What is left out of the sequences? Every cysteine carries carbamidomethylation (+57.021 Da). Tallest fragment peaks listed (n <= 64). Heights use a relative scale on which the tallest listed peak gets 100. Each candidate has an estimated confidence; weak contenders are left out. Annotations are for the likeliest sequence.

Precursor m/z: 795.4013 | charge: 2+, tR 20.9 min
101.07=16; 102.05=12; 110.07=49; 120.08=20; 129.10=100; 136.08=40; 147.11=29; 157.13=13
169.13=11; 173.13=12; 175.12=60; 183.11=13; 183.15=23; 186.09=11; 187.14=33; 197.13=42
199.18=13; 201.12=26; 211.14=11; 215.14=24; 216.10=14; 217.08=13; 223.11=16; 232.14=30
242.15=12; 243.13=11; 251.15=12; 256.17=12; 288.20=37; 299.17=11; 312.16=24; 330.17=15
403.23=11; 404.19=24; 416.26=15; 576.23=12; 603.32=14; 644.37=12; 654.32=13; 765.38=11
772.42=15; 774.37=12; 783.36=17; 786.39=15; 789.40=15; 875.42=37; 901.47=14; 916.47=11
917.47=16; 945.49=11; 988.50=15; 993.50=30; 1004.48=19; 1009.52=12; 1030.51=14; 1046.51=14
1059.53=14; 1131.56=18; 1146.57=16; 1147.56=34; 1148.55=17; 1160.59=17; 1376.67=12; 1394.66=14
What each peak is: 175.12 [y1 +R], 288.20 [y2 +L], 416.26 [y3 +Q], 644.37 [y5 +LD], 875.42 [y7 +AC], 1004.48 [y8 +E], 243.13 [b2 +LE], 786.39 [b7], 1059.53 [b9 +CL], 215.14 [a2], 101.07 [imm. Q], 102.05 [imm. E], 120.08 [imm. F]
Leading candidate: LEPVFEACLDQLR - 99%
Mods: only the fixed ones
Elemental formula: C70H112N18O22S

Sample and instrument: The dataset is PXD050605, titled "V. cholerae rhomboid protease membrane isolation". The sample material stems from Vibrio cholerae O1 biovar El Tor str. N16961. Conditions of this sample: strain: N16961; material: membrane fraction; fraction: gel band 10. enzyme=trypsin. Instrument for these spectra: Orbitrap Fusion Lumos.